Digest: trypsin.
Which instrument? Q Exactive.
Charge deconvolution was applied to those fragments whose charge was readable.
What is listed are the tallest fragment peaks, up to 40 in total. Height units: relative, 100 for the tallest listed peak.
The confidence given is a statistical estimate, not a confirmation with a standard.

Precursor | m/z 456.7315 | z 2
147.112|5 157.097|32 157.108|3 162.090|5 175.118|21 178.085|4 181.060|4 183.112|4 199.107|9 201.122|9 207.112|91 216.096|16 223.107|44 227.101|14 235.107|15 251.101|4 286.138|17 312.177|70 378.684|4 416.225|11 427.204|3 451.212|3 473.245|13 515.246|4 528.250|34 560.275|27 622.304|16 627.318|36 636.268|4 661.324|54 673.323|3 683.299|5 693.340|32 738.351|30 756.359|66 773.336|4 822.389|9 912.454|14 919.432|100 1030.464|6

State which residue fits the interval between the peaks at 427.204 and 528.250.
Peak-to-peak difference 101.046; matches threonine (T), residue mass 101.048.

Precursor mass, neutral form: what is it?
Subtract 1.00728 from the m/z and multiply the result by 2: 911.448 Da.

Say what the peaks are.
157.10: b2 | 157.11: y1-H2O | 175.12: y1 | 286.14: b3 | 312.18: y2 | 378.68: y6++ | 427.20: y3 | 528.25: y4 | 627.32: y5 | 756.36: y6 | 912.45: p

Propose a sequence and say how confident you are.
GVEVTDHR
Estimated probability: 0.99
Alternatives: none found